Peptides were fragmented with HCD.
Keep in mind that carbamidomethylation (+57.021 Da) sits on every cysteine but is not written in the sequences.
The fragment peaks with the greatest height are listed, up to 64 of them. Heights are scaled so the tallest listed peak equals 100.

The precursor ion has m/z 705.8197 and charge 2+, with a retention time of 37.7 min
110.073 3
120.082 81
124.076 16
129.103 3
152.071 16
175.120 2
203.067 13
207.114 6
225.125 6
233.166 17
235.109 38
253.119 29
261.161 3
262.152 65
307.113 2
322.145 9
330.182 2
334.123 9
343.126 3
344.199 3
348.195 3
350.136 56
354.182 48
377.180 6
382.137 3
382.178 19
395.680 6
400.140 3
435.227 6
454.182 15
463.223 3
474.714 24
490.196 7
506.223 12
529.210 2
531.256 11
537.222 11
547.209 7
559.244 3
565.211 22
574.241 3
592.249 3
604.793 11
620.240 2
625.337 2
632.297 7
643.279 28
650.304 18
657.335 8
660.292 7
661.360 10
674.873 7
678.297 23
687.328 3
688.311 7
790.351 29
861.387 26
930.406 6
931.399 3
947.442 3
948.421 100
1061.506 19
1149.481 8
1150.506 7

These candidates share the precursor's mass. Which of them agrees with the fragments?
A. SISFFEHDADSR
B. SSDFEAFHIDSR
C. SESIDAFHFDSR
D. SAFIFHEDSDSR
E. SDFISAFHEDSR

E, peptide SDFISAFHEDSR. Count the b and y ions that match: 5 for A, 4 for B, 4 for C, 5 for D and 17 for E.

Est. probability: 99%
Marked peaks: 175.12 = y1; 262.15 = y2; 377.18 = y3; 506.22 = y4; 643.28 = y5; 790.35 = y6; 395.68 = y6++; 861.39 = y7; 948.42 = y8; 474.71 = y8++; 1061.51 = y9; 531.26 = y9++; 604.79 = y10++; 203.07 = b2; 350.14 = b3; 463.22 = b4; 1149.48 = b10; 930.41 = y8-H2O; 931.40 = y8-NH3; 322.15 = a3; 435.23 = a4; 233.17 = FI-CO internal; 261.16 = FI internal; 330.18 = FIS-H2O internal; 348.20 = FIS internal; 382.14 = HED internal; 529.21 = FHED internal; 110.07 = imm H; 120.08 = imm F